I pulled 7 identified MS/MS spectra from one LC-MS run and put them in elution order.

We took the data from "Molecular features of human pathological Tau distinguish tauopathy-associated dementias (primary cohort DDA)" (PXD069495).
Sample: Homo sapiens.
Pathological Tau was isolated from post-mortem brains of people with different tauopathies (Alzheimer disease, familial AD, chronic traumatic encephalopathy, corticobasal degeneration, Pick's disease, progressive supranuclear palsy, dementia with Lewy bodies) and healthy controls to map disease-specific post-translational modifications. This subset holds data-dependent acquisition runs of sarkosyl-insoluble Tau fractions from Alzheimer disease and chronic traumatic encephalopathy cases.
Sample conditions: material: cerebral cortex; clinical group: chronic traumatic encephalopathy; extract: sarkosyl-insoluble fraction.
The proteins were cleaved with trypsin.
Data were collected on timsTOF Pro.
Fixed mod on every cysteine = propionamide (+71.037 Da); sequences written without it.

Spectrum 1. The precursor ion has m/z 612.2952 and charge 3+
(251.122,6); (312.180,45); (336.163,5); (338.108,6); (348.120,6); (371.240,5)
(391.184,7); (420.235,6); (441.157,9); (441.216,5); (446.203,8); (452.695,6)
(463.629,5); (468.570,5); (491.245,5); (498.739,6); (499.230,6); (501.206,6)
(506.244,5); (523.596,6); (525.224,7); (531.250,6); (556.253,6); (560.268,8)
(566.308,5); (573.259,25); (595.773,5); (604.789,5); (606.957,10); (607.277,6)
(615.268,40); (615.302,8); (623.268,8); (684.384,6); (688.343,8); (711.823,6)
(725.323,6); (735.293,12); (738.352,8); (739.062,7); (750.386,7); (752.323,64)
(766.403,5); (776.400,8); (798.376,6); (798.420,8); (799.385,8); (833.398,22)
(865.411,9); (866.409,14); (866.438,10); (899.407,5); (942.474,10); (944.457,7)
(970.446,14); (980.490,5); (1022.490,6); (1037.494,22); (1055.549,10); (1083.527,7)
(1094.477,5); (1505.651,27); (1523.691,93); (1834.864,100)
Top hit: ARDTEPQTALHGMDHR (90%)
Calculated mass: 1833.8540 Da
Protein: IQ motif and SEC7 domain-containing protein 1 (IQSEC1, Q6DN90)
Measured neutral mass: 1833.864 Da
Fragment ions: {"312.180": "y2", "391.184": "b7-NH3++", "441.157": "int. HGMD", "441.216": "b8-H2O++", "573.259": "b5", "615.268": "y5", "735.293": "y6-NH3", "752.323": "y6", "798.376": "b7", "865.411": "y7", "899.407": "b8", "970.446": "b9", "1037.494": "y9", "1055.549": "a10", "1083.527": "b10", "1523.691": "b14", "1834.864": "precursor"}

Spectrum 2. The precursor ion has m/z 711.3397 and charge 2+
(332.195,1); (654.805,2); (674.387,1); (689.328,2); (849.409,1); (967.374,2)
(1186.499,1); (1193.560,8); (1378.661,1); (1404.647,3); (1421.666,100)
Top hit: LDCETDREITR (90%)
Calculated mass: 1420.6616 Da
Protein: Ras-related protein Rab-12 (RAB12, Q6IQ22)
Measured neutral mass: 1420.665 Da
Fragment ions: {"654.805": "y10++", "674.387": "y5", "1193.560": "y9", "1421.666": "precursor"}

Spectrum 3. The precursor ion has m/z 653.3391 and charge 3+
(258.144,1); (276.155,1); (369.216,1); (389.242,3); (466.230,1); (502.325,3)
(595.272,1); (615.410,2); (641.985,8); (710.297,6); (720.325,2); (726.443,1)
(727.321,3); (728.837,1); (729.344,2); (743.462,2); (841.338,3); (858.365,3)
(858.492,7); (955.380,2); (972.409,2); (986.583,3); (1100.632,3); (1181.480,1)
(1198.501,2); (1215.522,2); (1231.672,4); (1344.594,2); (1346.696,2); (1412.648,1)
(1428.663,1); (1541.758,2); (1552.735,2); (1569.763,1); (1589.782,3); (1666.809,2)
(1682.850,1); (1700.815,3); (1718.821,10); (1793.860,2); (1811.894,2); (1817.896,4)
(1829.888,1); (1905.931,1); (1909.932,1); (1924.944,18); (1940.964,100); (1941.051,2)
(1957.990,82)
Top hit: FLYCCEKWIQLLEK (85%)
Calculated mass: 1956.9842 Da
Protein: Nesprin-2 (SYNE2, Q8WXH0)
Measured neutral mass: 1956.995 Da
Fragment ions: {"258.144": "y2-H2O", "276.155": "y2", "389.242": "y3", "502.325": "y4", "720.325": "b10-NH3++", "726.443": "y6-NH3", "728.837": "b10++", "729.344": "b10++ 13C", "743.462": "y6", "1198.501": "b8-NH3", "1215.522": "b8", "1541.758": "a11", "1552.735": "b11-NH3", "1569.763": "b11", "1682.850": "b12", "1793.860": "b13-H2O", "1811.894": "b13", "1957.990": "precursor"}

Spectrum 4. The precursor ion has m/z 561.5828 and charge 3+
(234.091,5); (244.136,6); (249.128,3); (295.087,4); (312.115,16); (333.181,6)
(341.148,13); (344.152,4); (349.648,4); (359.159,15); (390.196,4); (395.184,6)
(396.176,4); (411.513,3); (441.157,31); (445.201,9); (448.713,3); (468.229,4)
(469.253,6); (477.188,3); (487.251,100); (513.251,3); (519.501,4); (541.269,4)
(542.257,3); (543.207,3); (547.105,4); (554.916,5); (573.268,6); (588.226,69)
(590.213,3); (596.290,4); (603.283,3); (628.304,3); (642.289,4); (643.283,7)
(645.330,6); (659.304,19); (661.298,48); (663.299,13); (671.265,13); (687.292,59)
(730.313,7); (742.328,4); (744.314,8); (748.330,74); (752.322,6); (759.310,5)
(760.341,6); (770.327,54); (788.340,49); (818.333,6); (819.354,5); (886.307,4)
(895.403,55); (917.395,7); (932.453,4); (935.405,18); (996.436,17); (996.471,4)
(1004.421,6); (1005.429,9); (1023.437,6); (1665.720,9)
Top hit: CHEFVTFSCPGADK (99%)
Calculated mass: 1681.7229 Da
Measured neutral mass: 1681.727 Da
Fragment ions: {"312.115": "b2", "333.181": "y3", "341.148": "int. PGAD", "344.152": "b5++", "390.196": "y4", "441.157": "b3", "487.251": "y5", "588.226": "b4", "643.283": "y6-H2O", "661.298": "y6", "687.292": "b5", "730.313": "y7-H2O", "748.330": "y7", "760.341": "a6", "770.327": "b6-H2O", "788.340": "b6", "895.403": "y8", "917.395": "b7-H2O", "935.405": "b7", "996.436": "y9", "1004.421": "b8-H2O"}

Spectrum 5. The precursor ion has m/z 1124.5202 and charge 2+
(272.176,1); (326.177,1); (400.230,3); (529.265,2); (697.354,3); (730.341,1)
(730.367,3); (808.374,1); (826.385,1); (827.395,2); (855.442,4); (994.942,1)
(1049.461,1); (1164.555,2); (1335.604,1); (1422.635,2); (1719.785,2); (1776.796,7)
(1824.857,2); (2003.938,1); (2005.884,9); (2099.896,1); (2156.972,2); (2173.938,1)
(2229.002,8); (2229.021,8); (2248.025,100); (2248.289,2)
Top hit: ELTQGPAESSSLSGCGSWQPR (90%)
Calculated mass: 2247.0226 Da
Protein: Folliculin (FLCN, Q8NFG4)
Measured neutral mass: 2247.026 Da
Fragment ions: {"272.176": "y2", "326.177": "b3-H2O", "400.230": "y3", "529.265": "b5", "697.354": "b7", "730.367": "y6", "808.374": "b8-H2O", "826.385": "b8", "994.942": "y19-NH3++", "1335.604": "y12", "1422.635": "y13", "1719.785": "y16", "1776.796": "y17", "2005.884": "y19", "2248.025": "precursor"}

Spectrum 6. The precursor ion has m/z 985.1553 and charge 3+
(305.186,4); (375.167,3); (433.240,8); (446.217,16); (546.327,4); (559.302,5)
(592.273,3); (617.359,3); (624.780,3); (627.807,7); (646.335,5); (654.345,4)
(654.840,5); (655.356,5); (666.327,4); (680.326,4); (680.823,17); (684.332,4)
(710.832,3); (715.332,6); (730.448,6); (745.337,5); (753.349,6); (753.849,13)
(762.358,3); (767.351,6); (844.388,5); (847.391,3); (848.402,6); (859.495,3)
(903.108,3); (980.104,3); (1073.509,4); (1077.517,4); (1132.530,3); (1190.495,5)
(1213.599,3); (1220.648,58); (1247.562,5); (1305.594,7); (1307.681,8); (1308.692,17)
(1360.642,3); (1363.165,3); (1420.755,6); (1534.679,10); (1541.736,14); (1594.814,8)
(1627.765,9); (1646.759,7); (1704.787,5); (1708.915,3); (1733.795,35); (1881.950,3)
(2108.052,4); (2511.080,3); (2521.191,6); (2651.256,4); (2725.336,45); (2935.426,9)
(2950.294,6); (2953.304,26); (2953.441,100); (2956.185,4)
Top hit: VEPSDRYPQCLCLSPTYELALQTGK (99%)
Calculated mass: 2952.4361 Da
Protein: ATP-dependent RNA helicase DDX19A (DDX19A, Q9NUU7)
Measured neutral mass: 2952.444 Da
Fragment ions: {"305.186": "y3", "375.167": "int. CLS", "433.240": "y4", "546.327": "y5", "617.359": "y6", "654.345": "y12++", "666.327": "b6-H2O", "680.326": "b11++", "684.332": "b6", "730.448": "y7", "767.351": "b12++", "847.391": "b7", "859.495": "y8", "1213.599": "y20++", "1220.648": "y11", "1307.681": "y12", "1363.165": "y23++", "1420.755": "y13", "1594.814": "y14", "1646.759": "b13", "1733.795": "b14", "1881.950": "y16", "2521.191": "b21", "2725.336": "y23", "2953.441": "precursor"}

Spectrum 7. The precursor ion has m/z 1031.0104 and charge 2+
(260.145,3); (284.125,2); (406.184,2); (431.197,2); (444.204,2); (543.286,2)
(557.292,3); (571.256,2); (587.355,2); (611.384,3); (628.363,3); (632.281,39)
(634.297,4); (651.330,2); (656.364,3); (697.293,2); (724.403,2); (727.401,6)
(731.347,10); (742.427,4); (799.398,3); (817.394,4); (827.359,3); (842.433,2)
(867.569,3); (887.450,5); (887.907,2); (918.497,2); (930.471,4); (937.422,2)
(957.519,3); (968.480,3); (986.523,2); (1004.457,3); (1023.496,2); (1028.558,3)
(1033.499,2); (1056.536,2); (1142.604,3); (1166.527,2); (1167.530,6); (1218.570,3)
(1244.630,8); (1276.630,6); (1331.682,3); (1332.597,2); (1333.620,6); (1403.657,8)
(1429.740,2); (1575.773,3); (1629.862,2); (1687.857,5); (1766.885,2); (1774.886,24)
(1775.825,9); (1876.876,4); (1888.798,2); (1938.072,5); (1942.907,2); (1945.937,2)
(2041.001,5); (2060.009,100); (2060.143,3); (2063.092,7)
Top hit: CLPGEFVSEALLVPEGCR (90%)
Calculated mass: 2060.0071 Da
Protein: Amyloid beta precursor like protein 1 (APLP1, P51693)
Measured neutral mass: 2060.006 Da
Fragment ions: {"260.145": "a2", "284.125": "int. PGE", "406.184": "y3", "571.256": "b5", "632.281": "y5", "731.347": "y6", "817.394": "b7", "887.450": "y16++", "957.519": "y8", "1028.558": "y9", "1244.630": "y11", "1429.740": "b13"}